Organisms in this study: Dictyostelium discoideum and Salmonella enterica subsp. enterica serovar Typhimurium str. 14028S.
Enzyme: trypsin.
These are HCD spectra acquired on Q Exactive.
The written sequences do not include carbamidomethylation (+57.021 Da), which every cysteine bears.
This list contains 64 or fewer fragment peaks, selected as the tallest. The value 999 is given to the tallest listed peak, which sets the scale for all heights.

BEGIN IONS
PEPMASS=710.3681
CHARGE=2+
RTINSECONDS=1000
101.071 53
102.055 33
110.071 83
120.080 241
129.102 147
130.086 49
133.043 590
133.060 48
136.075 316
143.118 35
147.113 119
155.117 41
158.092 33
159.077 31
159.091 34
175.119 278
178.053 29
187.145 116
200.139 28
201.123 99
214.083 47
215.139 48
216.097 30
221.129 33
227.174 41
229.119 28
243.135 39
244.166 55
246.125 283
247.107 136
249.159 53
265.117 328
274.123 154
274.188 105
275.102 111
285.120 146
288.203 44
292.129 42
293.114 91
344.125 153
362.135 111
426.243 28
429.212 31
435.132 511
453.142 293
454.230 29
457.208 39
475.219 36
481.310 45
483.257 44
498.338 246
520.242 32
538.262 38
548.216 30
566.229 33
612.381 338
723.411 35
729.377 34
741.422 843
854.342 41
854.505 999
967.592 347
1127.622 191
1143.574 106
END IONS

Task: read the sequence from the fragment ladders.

The neutral mass calculated from the precursor m/z 710.3681 and charge 2+ is 1418.722 Da.

y ladder, read from the C-terminal end, beginning with water plus a proton (19.018):
y1 175.119: +156.101 = R
y2 288.203: +113.084 = L/I
y4 498.338: +210.135 = tentatively L/I + P, order unknown
y5 612.381: +114.043 = N
y6 741.422: +129.041 = E
y7 854.505: +113.083 = L/I
y8 967.592: +113.087 = L/I
y9 1127.622: +160.030 = C(+57.02)
From the final y ion to the full peptide (MH+): 292.11 = tentatively E + Y, order unknown

b ions in order from the N-terminus, measured from a proton (1.007):
b2 293.114: +292.107 = tentatively E + Y, order unknown
b3 453.142: +160.028 = C(+57.02)
b4 566.229: +113.087 = L/I

Putting the steps together: <gap 292.107>CLLEN<gap 210.135>LR. This is not a full sequence. I and L are not distinguished.

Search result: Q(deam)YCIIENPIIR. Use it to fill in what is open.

Q(deam)Y accounts for the 292.107 gap (calc. 292.106).
PI accounts for the 210.135 gap (calc. 210.137).
Its calculated mass is 1418.723 Da, and the precursor gives 1418.722.

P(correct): 0.99
Matched peaks: a1 (102.055), imm(C(cam)) (133.043), imm(Y) (136.075), y1-NH3 (158.092), y1 (175.119), IE-CO internal (215.139), II internal (227.174), IE internal (243.135), CI-CO internal (246.125), a2 (265.117), CI internal (274.123), b2-H2O (275.102), y2 (288.203), b2 (293.114), b3-H2O (435.132), b3 (453.142), IENP internal (454.230), y4-NH3 (481.310), y4 (498.338), b4-H2O (548.216), b4 (566.229), y5 (612.381), y6-H2O (723.411), y6 (741.422), y7 (854.505), y8 (967.592), y9 (1127.622)